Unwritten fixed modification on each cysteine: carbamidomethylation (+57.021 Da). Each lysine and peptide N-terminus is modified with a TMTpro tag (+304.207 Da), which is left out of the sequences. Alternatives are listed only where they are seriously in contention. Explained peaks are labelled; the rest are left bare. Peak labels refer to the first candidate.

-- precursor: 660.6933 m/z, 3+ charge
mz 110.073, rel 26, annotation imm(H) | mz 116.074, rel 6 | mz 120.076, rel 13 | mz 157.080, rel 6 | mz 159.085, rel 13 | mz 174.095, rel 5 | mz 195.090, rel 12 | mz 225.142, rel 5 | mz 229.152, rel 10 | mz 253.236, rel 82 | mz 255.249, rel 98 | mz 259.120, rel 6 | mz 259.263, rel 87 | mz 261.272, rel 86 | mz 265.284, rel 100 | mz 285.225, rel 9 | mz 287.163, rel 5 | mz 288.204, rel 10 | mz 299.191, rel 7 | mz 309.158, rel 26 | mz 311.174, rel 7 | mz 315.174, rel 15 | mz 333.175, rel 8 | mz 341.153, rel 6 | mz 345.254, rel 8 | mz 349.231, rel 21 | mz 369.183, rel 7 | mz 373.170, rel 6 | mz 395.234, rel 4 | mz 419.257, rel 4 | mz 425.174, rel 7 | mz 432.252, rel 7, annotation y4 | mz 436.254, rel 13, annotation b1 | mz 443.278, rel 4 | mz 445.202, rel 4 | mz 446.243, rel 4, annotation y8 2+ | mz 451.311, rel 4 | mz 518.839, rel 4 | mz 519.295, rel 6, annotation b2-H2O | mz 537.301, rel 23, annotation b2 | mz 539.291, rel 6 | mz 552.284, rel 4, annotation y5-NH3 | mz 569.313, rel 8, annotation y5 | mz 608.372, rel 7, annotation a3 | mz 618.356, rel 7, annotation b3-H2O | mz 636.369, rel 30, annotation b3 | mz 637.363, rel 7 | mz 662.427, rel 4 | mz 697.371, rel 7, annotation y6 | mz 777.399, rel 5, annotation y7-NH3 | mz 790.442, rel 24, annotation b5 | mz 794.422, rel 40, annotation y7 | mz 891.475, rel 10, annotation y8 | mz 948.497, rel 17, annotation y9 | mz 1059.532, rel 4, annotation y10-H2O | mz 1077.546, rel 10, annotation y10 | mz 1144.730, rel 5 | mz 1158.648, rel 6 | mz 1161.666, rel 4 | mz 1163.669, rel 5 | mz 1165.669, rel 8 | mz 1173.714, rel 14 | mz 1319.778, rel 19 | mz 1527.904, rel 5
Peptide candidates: {"MTVPGLEGPPQHGLSR": "high"}
Modified residues: only the fixed ones
Molecular formula: C80[13C]7H143N23[15N]2O25S
Calculated mass: 1979.0583 Da
Matched intensity: 24%
Bonds covered: 11 of 15
Measured neutral mass: 1979.058 Da

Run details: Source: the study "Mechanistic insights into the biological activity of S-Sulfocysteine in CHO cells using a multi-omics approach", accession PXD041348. Sample origin: Cricetulus griseus. Conditions of this sample: run type: fraction series; strain: CHO-K1 GS; material: cells; extract: tryptic peptides, high pH reversed-phase fraction; fraction: fraction 3. The digesting enzyme was trypsin. Spectra from timsTOF Pro.